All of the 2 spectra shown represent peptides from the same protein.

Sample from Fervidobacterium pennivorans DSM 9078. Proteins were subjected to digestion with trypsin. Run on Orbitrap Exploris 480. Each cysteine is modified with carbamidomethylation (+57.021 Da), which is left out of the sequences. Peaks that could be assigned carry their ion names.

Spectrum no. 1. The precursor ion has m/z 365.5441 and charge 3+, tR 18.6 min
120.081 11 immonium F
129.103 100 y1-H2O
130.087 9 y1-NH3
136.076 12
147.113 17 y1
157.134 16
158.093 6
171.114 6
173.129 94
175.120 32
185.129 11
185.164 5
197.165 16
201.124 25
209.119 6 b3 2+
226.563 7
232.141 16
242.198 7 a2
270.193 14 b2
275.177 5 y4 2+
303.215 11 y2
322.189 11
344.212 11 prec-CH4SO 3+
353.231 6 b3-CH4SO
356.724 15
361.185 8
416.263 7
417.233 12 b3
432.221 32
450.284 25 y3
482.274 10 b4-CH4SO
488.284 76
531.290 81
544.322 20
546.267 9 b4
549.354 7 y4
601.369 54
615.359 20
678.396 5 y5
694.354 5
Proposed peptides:
  RIM[Oxidation]EVFRK (high)

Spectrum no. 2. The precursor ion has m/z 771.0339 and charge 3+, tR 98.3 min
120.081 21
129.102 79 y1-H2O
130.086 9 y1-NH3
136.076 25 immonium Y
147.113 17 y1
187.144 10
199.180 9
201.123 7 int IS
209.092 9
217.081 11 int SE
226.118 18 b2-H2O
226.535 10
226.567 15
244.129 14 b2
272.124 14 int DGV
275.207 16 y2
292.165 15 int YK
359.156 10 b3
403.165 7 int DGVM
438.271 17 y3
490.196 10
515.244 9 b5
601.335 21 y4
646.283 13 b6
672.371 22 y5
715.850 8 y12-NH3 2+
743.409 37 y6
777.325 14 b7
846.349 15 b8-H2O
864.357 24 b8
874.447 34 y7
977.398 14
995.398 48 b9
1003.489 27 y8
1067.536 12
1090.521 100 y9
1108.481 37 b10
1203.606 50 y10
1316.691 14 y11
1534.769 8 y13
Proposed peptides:
  DKDGVMMSMIISEMAAYYKK (high)

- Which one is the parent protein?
  Phosphomannomutase (Ferpe_1295, H9UCY0).

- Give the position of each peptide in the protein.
  DKDGVMMSMIISEMAAYYKK (412-431), RIMEVFRK (470-477).

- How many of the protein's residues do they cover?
  5% of the protein: 28 of 573 residues.